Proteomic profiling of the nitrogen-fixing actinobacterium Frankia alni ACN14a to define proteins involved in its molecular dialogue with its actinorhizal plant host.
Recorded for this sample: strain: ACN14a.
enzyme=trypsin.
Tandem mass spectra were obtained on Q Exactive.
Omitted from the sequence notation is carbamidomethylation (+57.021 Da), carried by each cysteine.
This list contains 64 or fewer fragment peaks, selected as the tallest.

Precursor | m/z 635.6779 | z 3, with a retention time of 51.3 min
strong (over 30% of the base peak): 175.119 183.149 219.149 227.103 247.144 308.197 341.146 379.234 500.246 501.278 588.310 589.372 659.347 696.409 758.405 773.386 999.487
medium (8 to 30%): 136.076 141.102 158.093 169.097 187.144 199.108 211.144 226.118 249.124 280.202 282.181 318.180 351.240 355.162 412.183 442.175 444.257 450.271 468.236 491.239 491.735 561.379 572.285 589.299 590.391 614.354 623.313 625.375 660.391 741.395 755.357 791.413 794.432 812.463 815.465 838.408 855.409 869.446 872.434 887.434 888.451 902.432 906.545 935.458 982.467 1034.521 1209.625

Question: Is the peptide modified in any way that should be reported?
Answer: No modification to report.

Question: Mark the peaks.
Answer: y10+ at 999.487; y6+ at 588.310; y8+ at 773.386; b7+ at 696.409; a2+ at 219.149; int. APPI at 379.234; y10++ at 500.246; b2+ at 247.144; y5+ at 501.278; int. PPI at 308.197; y1+ at 175.119; int. PPIAPL at 589.372; y7+ at 659.347; int. PE at 227.103; int. PEN at 341.146; int. PI-CO at 183.149; y12+ at 1209.625; y9+ at 902.432; y16++ at 794.432; int. PT at 199.108; b6+ at 625.375; int. AP at 169.097; y4+ at 444.257; int. PI at 211.144; y10-NH3++ at 491.735; y10-NH3+ at 982.467; int. PIA at 282.181; int. AP-CO at 141.102; y10-H2O++ at 491.239; b9+ at 906.545; int. PENA at 412.183; y1-NH3+ at 158.093; b3+ at 318.180

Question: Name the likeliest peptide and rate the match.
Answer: FVAPPIAPLPENASGPTAR, confident

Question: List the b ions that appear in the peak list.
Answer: b2, b3, b6, b7 and b9.